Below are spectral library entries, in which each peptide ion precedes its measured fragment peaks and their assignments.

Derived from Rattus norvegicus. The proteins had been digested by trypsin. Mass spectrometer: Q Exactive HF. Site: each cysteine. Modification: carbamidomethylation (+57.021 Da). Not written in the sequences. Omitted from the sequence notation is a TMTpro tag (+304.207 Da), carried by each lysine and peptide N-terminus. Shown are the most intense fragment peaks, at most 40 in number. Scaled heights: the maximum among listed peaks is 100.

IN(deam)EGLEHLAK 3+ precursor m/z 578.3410
```text
mz=110.07; intensity=100; ion=Imm-H
mz=175.12; intensity=8
mz=223.16; intensity=8
mz=230.17; intensity=22
mz=233.18; intensity=15
mz=305.21; intensity=23; ion=whole tag
mz=388.29; intensity=9
mz=418.30; intensity=21; ion=b1
mz=451.32; intensity=53; ion=y1
mz=491.29; intensity=8
mz=522.36; intensity=65; ion=y2
mz=533.33; intensity=20; ion=b2
mz=548.37; intensity=12
mz=598.39; intensity=9
mz=622.34; intensity=8
mz=635.44; intensity=35; ion=y3
mz=662.37; intensity=10; ion=b3
mz=665.45; intensity=12
mz=719.39; intensity=29; ion=b4
mz=772.50; intensity=17; ion=y4
mz=804.48; intensity=9; ion=a5
mz=832.47; intensity=21; ion=b5
mz=933.52; intensity=9; ion=a6
mz=961.52; intensity=70; ion=b6
mz=975.49; intensity=8
mz=994.60; intensity=14
mz=995.60; intensity=39
mz=998.61; intensity=62
mz=1070.58; intensity=8; ion=a7
mz=1098.58; intensity=32; ion=b7
mz=1135.63; intensity=9
mz=1155.74; intensity=63
mz=1346.73; intensity=8
mz=1394.72; intensity=8
mz=1402.75; intensity=8
mz=1412.74; intensity=80
mz=1418.76; intensity=61
mz=1572.87; intensity=60
mz=1575.88; intensity=72
mz=1733.01; intensity=24; ion=precursor
```
Assignment confidence: almost certain